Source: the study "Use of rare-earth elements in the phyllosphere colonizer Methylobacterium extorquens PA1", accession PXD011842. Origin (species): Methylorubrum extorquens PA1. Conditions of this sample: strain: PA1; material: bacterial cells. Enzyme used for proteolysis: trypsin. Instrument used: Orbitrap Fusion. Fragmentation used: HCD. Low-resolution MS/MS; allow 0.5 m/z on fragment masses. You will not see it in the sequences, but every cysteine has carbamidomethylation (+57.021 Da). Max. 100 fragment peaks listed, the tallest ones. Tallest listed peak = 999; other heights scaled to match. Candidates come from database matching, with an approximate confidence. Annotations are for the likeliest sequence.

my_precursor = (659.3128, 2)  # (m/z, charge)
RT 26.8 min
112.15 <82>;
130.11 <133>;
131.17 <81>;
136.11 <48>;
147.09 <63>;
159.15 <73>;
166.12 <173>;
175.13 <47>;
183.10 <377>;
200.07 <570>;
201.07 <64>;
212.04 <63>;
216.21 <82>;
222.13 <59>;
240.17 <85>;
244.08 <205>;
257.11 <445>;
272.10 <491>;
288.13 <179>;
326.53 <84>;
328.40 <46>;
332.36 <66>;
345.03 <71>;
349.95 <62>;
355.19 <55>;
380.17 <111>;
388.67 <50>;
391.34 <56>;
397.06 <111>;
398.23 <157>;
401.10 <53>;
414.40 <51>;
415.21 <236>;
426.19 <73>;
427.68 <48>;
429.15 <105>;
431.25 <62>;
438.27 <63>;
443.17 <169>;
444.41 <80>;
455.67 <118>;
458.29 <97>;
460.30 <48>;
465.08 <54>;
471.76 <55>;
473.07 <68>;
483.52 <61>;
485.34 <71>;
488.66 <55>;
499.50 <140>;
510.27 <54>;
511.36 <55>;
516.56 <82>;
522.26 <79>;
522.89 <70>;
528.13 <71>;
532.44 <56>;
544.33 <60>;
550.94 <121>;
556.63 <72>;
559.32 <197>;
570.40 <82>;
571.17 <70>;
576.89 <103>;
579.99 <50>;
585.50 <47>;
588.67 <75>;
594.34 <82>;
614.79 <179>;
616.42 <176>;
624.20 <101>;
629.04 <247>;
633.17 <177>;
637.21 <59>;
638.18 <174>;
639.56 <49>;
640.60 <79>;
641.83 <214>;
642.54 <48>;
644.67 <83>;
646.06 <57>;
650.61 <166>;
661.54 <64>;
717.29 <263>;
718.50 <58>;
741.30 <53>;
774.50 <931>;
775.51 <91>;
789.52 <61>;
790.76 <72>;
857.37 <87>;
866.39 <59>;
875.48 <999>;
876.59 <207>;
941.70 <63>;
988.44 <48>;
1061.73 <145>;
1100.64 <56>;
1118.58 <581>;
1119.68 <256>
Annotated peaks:
175.13,y1 +R
272.10,y2 +P
401.10,y3 +E
458.29,y4 +G
559.32,y5 +T
717.29,y7 +GT
774.50,y8 +G
875.48,y9 +T
1061.73,y10 +W
1118.58,y11 +G
200.07,b2 +AQ
257.11,b3 +G
443.17,b4 +W
544.33,b5 +T
857.37,y9-H2O
1100.64,y11-H2O
183.10,b2-NH3
240.17,b3-NH3
426.19,b4-NH3
741.30,b8-H2O
415.21,a4
650.61,precursor-H2O(2+)
159.15,imm W
775.51,y8 iso1
876.59,y9 iso1
1119.68,y11 iso1
Putative peptide: AQGWTGGTTGEPR (99%)
Calculated mass: 1316.6109 Da | Intensity explained: 51% | Backbone bonds with an ion: 10 of 12 | Observed mass: 1316.611 Da